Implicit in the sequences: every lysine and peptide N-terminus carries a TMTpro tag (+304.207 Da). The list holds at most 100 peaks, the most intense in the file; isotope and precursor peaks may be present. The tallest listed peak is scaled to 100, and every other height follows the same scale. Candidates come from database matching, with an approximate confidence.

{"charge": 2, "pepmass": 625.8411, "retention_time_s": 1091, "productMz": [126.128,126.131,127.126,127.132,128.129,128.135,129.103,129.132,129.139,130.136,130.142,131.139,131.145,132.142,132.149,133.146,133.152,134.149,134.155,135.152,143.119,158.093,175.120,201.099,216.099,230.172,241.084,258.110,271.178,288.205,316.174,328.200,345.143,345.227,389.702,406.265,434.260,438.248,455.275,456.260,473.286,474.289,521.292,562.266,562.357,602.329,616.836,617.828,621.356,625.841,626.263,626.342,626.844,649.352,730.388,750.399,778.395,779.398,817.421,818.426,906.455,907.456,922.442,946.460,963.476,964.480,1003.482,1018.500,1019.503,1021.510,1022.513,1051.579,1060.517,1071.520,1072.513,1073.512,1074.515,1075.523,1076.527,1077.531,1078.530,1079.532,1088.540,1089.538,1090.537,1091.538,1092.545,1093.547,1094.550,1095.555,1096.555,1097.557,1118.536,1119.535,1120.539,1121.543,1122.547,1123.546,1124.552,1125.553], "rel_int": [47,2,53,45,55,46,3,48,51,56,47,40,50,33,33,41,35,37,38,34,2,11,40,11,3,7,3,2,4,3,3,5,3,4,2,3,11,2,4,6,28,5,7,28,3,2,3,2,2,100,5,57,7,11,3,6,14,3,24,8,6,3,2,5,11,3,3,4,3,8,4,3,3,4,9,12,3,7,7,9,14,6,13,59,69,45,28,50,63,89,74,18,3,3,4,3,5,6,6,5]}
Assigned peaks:
p++	625.841
p++ isotope	626.342
reporter ion	130.136
reporter ion	128.129
reporter ion	127.126
reporter ion	129.139
reporter ion	131.145
reporter ion	129.132
reporter ion	130.142
reporter ion	126.128
reporter ion	128.135
reporter ion	127.132
reporter ion	133.146
reporter ion	131.139
y1	175.120
reporter ion	134.155
reporter ion	134.149
reporter ion	133.152
reporter ion	135.152
reporter ion	132.149
reporter ion	132.142
y4	473.286
y7	817.421
b4	778.395
b6	963.476
b3	649.352
y1-NH3	158.093
b1	434.260
y7 isotope	818.426
b2	521.292
p++ 2nd isotope	626.844
b5	906.455
a4	750.399
y4-NH3	456.260
y4 isotope	474.289
y3-NH3	328.200
y3	345.227
y2-NH3	271.178
y4-H2O	455.275
y6	730.388
b4 isotope	779.398
a1	406.265
b6 isotope	964.480
p-H2O++	616.836
SQE internal	345.143
b5 isotope	907.456
y2	288.205
reporter ion	126.131
y5	602.329
a3	621.356
Suggested sequence: ESQEQGLR
Confidence: 0.99
Elemental formula: C45[13C]7H88N14[15N]2O19 | Calculated mass: 1249.6587 Da | Precursor mass error: +7.1 ppm | Explained intensity: 62% | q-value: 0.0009 | Protein: Huntingtin-interacting protein 1-related protein (Hip1r, Q9JKY5) | Residues: 606-613 | Protein's organism: Mus musculus | Neutral mass: 1249.668 Da | Stretches of unproven order: none

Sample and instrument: The sample comes from Mus musculus. Hippocampal tissue fractions run on short gels, in-gel trypsin digestion, TMT18-plex labelling, pooled, basic pH RP fractionation, nano C18 90 min gradient LC-MS/MS on Orbitrap Exploris 480, data-dependent HCD. The sample: run type: fraction series; material: hippocampus; fraction: 12. enzyme=trypsin. Spectra were recorded on Orbitrap Exploris 480 using HCD fragmentation.